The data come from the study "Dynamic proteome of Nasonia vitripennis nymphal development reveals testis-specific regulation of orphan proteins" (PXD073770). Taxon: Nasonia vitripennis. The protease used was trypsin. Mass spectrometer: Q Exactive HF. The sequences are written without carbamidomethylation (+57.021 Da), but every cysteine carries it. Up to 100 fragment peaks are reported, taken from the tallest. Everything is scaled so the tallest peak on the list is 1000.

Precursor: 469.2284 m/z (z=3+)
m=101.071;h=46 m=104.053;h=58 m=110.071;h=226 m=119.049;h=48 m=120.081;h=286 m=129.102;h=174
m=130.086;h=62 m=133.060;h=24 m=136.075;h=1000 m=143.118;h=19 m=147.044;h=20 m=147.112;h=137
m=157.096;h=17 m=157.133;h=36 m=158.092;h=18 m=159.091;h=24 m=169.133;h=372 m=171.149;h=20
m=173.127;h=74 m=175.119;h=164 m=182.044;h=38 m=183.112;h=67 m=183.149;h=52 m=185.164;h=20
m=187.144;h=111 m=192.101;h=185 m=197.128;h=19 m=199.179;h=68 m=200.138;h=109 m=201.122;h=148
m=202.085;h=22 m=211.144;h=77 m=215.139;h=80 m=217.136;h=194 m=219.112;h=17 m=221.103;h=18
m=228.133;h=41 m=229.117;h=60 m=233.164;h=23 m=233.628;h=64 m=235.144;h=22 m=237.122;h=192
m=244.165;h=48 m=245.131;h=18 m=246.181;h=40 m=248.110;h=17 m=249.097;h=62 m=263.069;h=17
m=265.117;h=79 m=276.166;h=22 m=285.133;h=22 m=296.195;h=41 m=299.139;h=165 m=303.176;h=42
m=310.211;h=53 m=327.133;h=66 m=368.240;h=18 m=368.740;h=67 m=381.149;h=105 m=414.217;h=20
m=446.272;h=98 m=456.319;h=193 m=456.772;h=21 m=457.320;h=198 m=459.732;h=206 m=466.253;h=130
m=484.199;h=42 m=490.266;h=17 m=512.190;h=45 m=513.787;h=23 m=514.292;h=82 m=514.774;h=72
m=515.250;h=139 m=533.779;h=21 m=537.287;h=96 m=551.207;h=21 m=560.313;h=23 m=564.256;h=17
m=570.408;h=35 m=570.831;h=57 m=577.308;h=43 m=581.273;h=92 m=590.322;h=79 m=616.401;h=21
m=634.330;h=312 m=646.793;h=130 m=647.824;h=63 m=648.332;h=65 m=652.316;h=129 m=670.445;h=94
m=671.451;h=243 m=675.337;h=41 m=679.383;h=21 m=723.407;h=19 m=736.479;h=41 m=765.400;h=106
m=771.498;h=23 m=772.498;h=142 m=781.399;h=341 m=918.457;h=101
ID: LMDQHFGMGLTR
Confidence in the match: 99%
Could also be: none
PTMs: none
Calculated monoisotopic mass: 1404.6642 Da
Precursor error: -0.6 ppm
Explained intensity: 29%
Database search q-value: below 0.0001
Source protein: SHSP domain-containing protein (100114572, A0A7M7QS06)
Location: 21-32
Residues the ladder does not order: D3-Q4, G9-L10
Fragment assignments: [(101.071, "immonium Q"), (104.053, "immonium M"), (110.071, "immonium H"), (120.081, "immonium F"), (158.092, "y1-17"), (175.119, "y1"), (217.136, "a2"), (245.131, "b2"), (276.166, "y2"), (381.149, "internal DQH"), (446.272, "y4"), (459.732, "y8^2+"), (512.190, "internal MDQH"), (515.250, "y9-17^2+"), (577.308, "y5"), (581.273, "y10^2+"), (634.330, "y6"), (646.793, "y11^2+"), (781.399, "y7"), (918.457, "y8")]
Likely interfering peptide: YYVTIIDAPGHR, 3+, precursor 468.91. Ions: b2 327.133, y4 466.253, y5 537.287, y6 652.316, y7 765.400